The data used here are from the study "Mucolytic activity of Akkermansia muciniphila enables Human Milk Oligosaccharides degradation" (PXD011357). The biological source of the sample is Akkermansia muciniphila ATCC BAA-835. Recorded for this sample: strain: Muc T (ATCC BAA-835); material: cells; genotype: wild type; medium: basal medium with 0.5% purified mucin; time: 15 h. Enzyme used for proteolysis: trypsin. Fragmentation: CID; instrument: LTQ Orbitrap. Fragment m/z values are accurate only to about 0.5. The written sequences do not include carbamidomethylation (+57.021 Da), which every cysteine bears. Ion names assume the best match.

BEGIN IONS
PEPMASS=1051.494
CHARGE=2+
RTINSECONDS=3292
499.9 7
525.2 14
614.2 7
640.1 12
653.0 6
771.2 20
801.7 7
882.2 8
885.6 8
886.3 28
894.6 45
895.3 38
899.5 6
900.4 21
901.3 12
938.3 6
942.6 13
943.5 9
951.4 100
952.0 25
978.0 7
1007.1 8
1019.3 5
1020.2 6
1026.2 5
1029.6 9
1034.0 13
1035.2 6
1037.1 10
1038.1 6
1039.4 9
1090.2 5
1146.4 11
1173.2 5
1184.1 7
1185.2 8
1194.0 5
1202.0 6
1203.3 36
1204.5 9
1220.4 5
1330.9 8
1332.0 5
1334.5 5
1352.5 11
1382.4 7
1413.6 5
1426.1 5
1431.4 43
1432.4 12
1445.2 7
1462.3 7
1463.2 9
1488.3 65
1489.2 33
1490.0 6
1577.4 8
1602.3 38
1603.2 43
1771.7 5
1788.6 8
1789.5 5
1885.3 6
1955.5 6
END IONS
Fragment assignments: 951.4 (y16^2), 1488.3 (y13), 894.6 (y15^2), 1431.4 (y12), 1602.3 (y14), 1203.3 (y10), 1489.2 (y13 M+1), 900.4 (y7), 771.2 (y6), 525.2 (y4), 901.3 (y7 M+1), 1432.4 (y12 M+1), 640.1 (y5), 1146.4 (y9), 1204.5 (y10 M+1), 882.2 (b8-17 or y7-18), 1577.4 (b14), 1788.6 (y15), 1185.2 (y10-18 or b11-17), 885.6 (y15-18^2), 499.9 (b4), 801.7 (y14^2), 1462.3 (b13), 614.2 (b5), 899.5 (b8), 1955.5 (b17), 938.3 (b9-18), 653.0 (b6-18), 1771.7 (y15-17), 1334.5 (y11), 1789.5 (y15 M+1), 1413.6 (y12-18)
Potential peptides:
1. TVLWNGPMGVFEMDCFAK - 90%
Chemical formula: C95H140N22O26S3
Bonds covered: 13 of 17
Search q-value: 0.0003
Protein: Phosphoglycerate kinase (pgk, B2UKW8)
Organism: Akkermansia muciniphila
Order not shown by the fragments: T1-V2, V10-F11, C15-A17